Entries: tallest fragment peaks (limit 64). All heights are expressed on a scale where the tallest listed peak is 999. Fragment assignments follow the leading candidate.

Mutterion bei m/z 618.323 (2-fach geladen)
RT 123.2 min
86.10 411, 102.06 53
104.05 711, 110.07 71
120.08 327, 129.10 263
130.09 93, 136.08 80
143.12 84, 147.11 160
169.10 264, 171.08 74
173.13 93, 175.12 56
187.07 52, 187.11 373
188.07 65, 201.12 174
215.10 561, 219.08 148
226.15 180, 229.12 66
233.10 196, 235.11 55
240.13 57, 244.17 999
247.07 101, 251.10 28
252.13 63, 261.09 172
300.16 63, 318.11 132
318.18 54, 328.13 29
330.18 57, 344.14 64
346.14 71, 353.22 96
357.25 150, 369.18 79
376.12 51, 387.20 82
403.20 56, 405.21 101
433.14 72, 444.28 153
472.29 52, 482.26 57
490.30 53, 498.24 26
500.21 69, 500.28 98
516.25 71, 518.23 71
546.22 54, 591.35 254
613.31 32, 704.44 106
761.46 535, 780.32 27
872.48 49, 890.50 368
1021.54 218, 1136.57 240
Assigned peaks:
86.10,imm(L/I)
102.06,imm(E)
104.05,imm(M)
120.08,imm(F)
129.10,y1-H2O+
130.09,y1-NH3+
147.11,y1+
173.13,int SL-CO
187.07,int EG
187.11,a2+
201.12,int SL
215.10,b2+
219.08,int DM-CO
226.15,y2-H2O+
233.10,int ME-CO
235.11,int FS
244.17,y2+
247.07,int DM
261.09,int ME
300.16,int EGL
318.11,int MEG
318.18,int GLF
328.13,b3-H2O+
346.14,b3+
357.25,y3+
376.12,int DME
405.21,int GLFS
433.14,int DMEG
444.28,y4+
591.35,y5+
704.44,y6+
761.46,y7+
872.48,y8-H2O+
890.50,y8+
1021.54,y9+
1136.57,y10+
Call: VDMEGLFSLPK
P(correct): 99%
Elemental formula: C56H90N12O17S; Intensity explained: 80%; Bond coverage: 10 of 10; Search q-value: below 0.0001; Protein: phosphoenolpyruvate carboxykinase (GTP) (MEDL_62346, A0A8S3VAP4); Protein positions: 608-618; Organism: Mytilus edulis; Neutral mass: 1234.631 Da

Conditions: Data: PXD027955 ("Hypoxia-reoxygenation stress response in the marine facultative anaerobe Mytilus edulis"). Sampled organism(s): Mytilus edulis. Sample details: material: digestive gland mitochondria; extract: phosphoprotein enrichment; treatment: hypoxia-reoxygenation (10 min anoxia, 15 min reoxygenation). Digest: trypsin. Data acquired on Q Exactive.